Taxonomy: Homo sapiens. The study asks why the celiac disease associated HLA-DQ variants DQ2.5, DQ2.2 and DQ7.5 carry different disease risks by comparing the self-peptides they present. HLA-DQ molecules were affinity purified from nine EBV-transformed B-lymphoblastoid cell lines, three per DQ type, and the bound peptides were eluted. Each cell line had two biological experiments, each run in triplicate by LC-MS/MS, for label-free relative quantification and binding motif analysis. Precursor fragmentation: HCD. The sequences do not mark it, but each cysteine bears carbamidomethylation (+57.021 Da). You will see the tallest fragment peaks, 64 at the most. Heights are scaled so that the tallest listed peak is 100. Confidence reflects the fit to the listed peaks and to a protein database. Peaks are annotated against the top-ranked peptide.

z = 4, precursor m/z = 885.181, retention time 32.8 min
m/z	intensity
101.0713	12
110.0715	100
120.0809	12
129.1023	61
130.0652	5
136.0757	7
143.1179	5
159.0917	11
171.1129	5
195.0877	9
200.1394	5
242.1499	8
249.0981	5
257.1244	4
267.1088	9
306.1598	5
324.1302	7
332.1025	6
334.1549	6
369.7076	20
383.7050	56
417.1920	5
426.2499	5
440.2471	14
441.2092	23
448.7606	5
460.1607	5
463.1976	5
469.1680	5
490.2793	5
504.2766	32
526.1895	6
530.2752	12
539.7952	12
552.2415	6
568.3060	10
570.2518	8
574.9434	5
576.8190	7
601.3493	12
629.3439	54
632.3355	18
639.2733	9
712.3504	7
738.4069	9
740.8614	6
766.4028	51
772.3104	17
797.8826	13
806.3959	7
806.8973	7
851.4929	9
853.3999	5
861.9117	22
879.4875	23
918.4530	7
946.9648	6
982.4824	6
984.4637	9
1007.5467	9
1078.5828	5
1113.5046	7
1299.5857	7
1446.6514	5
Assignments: 441.2092 y4, 570.2518 y5 +E, 772.3104 y7 +SD, 984.4637 y9 +VI, 1113.5046 y10 +E, 1299.5857 y11 +W, 1446.6514 y12 +F, 417.1920 b3 +MRE, 530.2752 b4 +I, 629.3439 b5 +V, 766.4028 b6 +H, 383.7050 b6^2, 879.4875 b7 +I, 440.2471 b7^2, 1007.5467 b8 +Q, 504.2766 b8^2, 1078.5828 b9 +A, 539.7952 b9^2, 568.3060 b10^2 +G, 632.3355 b11^2 +Q, 712.3504 b12^2 +C, 740.8614 b13^2 +G, 797.8826 b14^2 +N, 861.9117 b15^2 +Q, 574.9434 b15^3, 918.4530 b16^2 +I, 946.9648 b17^2 +G, 982.4824 b18^2 +A, 552.2415 y5-18, 853.3999 b15-17^2, 601.3493 a5, 738.4069 a6, 851.4929 a7, 143.1179 internal IG-28, 171.1129 internal IG, 195.0877 internal HG, 200.1394 internal AK, 242.1499 internal IQ, 249.0981 internal EH-18, 257.1244 internal QAG, 267.1088 internal EH, 306.1598 internal FW-28, 324.1302 internal EHG, 332.1025 internal CGN, 334.1549 internal FW, 460.1607 internal QCGN, 463.1976 internal FWE, 469.1680 internal SDEH, 101.0713 immonium Q, 110.0715 immonium H, 120.0809 immonium F, 159.0917 immonium W
Best hit: MREIVHIQAGQCGNQIGAKFWEVISDEHGID [50%]; alternatively MREIVHLQAGQCGNQIGAKFWEVISDEHGID [50%]
Measured neutral mass: 3536.695 Da